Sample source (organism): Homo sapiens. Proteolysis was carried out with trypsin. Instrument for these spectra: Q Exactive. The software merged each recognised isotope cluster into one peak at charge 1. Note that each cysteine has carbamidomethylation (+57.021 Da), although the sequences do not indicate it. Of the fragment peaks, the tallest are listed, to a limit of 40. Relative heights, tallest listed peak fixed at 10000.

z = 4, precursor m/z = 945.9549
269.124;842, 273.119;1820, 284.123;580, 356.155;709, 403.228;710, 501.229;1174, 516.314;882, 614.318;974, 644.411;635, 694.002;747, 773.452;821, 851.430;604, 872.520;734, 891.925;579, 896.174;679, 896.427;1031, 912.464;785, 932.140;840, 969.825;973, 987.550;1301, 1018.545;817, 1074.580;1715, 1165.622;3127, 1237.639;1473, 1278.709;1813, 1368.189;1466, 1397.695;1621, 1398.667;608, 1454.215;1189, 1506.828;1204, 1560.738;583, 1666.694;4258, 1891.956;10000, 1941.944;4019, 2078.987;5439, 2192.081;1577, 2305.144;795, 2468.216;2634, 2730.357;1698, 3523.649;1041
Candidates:
  SLGPNSCSAN[Deamidated]GPGLYLIHGPNLYCYSDVEKLNAAK (85%)
  SLGPN[Deamidated]SCSANGPGLYLIHGPNLYCYSDVEKLNAAK (5%)
These differ only in where the modification sits.
Modifications: deamidation on N10
Formula: C165H254N44O54S2
Calculated mass: 3779.7923 Da
Precursor mass error: -0.5 ppm
Intensity explained: 50%
Measured neutral mass: 3779.790 Da
Fragment ions (first sequence): int(GPN) = 269.12; int(GPNS) = 356.16; y4 = 403.23; y5 = 516.31; y6 = 644.41; y7 = 773.45; y8 = 872.52; y24(3+) = 912.46; y26(3+) = 969.83; y9 = 987.55; y10 = 1074.58; y11 = 1237.64; y24(2+) = 1368.19; y12 = 1397.70; y26(2+) = 1454.22; y13 = 1560.74; y17 = 1941.94; y18 = 2078.99; y19 = 2192.08; y20 = 2305.14; y21 = 2468.22; y32 = 3523.65